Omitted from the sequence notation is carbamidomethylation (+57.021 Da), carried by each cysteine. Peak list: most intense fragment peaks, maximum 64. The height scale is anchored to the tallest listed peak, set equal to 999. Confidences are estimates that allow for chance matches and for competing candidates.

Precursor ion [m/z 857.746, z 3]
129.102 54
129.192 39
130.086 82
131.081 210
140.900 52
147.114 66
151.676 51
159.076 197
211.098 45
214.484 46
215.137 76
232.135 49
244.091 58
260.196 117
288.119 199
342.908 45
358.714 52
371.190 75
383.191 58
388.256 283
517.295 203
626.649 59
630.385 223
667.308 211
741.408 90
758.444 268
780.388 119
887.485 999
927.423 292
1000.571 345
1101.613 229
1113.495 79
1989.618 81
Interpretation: SAELEHLM(ox)ADNENTLEQLEGAIK (high, 99%)
PTMs: oxidation on M8 | Elemental formula: C107H175N29O42S | Monoisotopic mass: 2570.2170 Da | Explained intensity: 90% | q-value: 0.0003 | From protein: Laminin subunit gamma-1 (LOC113499965, A0A7E5W6Z5) | Residues: 1315-1337 | Neutral mass: 2570.216 Da
Peak annotations:
887.485  y8
1000.571  y9
927.423  b8
388.256  y4
758.444  y7
1101.613  y10
630.385  y6
667.308  b6
131.081  a2
517.295  y5
288.119  b3
159.076  b2
780.388  b7
260.196  y2
741.408  y7-NH3
130.086  y1-NH3
1113.495  b10
215.137  int(TL)
371.190  int(LEQ)
147.114  y1
244.091  int(NE)
383.191  b4-H2O
129.102  y1-H2O

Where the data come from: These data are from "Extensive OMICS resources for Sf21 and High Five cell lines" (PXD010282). Species in the dataset: Spodoptera frugiperda and Trichoplusia ni. Proteogenomic resource study building genome assemblies and gene predictions for the insect cell lines Sf21 (Spodoptera frugiperda) and High Five (Trichoplusia ni). Deep proteomes of each cell line were acquired to validate predicted genes; there is no experimental treatment. The peptides come from proteins digested with trypsin. Peaks come from MaxQuant's processed lists, in which most multiply charged fragments are given as 1+.